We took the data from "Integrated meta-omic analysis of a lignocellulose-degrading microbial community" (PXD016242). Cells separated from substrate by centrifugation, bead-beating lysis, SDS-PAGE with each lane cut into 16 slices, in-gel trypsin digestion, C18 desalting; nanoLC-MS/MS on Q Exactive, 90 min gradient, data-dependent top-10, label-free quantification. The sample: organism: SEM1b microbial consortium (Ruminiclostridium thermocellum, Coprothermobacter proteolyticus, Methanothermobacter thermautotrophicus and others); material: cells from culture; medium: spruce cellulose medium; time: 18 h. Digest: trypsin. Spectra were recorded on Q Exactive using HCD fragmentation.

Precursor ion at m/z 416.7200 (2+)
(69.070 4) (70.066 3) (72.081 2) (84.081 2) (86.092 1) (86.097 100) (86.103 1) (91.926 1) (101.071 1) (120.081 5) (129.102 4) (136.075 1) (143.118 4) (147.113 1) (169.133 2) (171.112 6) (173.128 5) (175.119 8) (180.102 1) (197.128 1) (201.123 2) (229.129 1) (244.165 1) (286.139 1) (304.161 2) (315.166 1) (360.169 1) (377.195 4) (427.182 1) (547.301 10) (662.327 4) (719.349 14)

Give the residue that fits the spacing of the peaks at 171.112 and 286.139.
Observed 115.027, residue mass 115.027, matched to aspartate (D).

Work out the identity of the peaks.
175.119 y1+; 377.195 y3+; 547.301 y5+; 662.327 y6+; 719.349 y7+; 171.112 b2+; 286.139 b3+; 229.129 y2-NH3+; 360.169 y3-NH3+; 143.118 a2+; 86.097 Imm-L/I

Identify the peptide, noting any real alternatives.
1) IGDGIMAR (prob. 99%)